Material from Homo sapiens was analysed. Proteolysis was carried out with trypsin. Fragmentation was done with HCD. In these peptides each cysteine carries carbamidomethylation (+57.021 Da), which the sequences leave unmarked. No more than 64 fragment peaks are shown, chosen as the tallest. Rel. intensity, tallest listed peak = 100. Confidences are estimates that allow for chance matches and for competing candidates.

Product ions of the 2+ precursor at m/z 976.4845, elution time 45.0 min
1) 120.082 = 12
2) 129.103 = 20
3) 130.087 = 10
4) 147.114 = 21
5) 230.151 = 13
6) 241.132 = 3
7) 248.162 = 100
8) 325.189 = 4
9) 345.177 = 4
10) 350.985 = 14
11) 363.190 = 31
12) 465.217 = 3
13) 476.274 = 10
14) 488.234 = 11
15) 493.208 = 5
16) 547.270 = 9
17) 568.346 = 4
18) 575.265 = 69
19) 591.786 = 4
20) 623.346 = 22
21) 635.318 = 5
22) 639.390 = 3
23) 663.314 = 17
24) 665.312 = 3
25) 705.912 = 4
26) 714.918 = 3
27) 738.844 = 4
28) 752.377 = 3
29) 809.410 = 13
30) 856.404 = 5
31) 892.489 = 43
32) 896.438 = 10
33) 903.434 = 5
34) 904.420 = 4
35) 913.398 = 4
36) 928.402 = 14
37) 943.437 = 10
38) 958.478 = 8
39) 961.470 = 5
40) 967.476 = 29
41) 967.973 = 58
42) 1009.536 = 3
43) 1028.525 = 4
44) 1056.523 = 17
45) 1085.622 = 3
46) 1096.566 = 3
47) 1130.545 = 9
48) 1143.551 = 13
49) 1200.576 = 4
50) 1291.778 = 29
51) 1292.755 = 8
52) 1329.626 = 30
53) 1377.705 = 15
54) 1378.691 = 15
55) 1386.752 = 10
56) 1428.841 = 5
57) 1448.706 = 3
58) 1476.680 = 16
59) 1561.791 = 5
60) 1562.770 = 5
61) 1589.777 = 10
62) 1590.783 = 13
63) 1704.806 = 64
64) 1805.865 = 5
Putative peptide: REMASPPSSLSGEFLDTK
Confidence in the match: near certain, 99%
Molecular formula: C83H134N22O30S | Mass error: +9.6 ppm | Cleavages seen: 12 of 17 | Observed mass: 1950.954 Da | Residues whose order the peaks leave open: R1-A4, P6-S8
Annotated peaks: 120.082 (imm. F), 129.103 (y_1-H2O), 130.087 (y_1-NH3), 147.114 (y_1), 230.151 (y_2-H2O), 248.162 (y_2), 345.177 (y_3-H2O), 363.190 (y_3), 476.274 (y_4), 488.234 (b_4), 547.270 (a_5), 575.265 (b_5), 591.786 (b_12-H2O^2+), 623.346 (y_5), 665.312 (b_13^2+), 738.844 (b_14^2+), 752.377 (y_6), 809.410 (y_7), 856.404 (b_8), 896.438 (y_8), 903.434 (b_17^2+), 943.437 (b_9), 967.476 (precursor-H2O^2+), 967.973 (precursor-NH3^2+), 1009.536 (y_9), 1028.525 (a_10), 1056.523 (b_10), 1096.566 (y_10), 1143.551 (b_11), 1200.576 (b_12), 1329.626 (b_13), 1377.705 (y_13), 1476.680 (b_14), 1589.777 (b_15), 1590.783 (b_15 isotope), 1704.806 (b_16), 1805.865 (b_17)